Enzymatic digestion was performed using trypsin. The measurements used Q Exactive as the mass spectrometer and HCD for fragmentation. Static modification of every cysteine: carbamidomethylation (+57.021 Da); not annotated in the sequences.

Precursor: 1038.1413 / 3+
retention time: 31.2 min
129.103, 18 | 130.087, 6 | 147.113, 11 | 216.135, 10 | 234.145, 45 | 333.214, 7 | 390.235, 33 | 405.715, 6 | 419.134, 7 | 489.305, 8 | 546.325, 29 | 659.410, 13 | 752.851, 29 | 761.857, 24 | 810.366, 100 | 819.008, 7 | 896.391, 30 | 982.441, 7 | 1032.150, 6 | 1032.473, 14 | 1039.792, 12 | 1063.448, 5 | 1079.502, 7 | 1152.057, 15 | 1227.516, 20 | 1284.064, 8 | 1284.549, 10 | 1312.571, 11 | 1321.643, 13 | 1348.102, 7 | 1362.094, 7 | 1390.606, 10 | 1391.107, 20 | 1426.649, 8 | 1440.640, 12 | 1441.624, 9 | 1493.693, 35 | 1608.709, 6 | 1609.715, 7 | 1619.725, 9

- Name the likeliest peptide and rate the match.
  SGNCYLDIRPRGDN[Deamidated]GDTACSNEIGVGVSK [very high, 99%]

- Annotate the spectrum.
  147.113 [y1 +K]; 234.145 [y2 +S]; 333.214 [y3 +V]; 390.235 [y4 +G]; 489.305 [y5 +V]; 546.325 [y6 +G]; 659.410 [y7 +I]; 1321.643 [y13]; 1493.693 [y15 +GD]; 1608.709 [y16 +N[Deamidated]]; 1152.057 [y22²⁺]; 419.134 [b4]; 1079.502 [b9]; 752.851 [b13²⁺]; 1619.725 [b14 +N[Deamidated]]; 810.366 [b14²⁺]; 896.391 [b16²⁺ +GD]; 982.441 [b18²⁺ +TA]; 1227.516 [b22²⁺]; 1312.571 [b24²⁺ +IG]; 1362.094 [b25²⁺ +V]; 1390.606 [b26²⁺ +G]; 129.103 [y1-H2O]; 130.087 [y1-NH3]; 216.135 [y2-H2O]; 1032.473 [parent-NH3³⁺]; 1391.107 [b26²⁺+i]; 1609.715 [y16+i]

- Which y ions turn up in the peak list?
  y1, y2, y3, y4, y5, y6, y7, y13, y15, y16 and y22.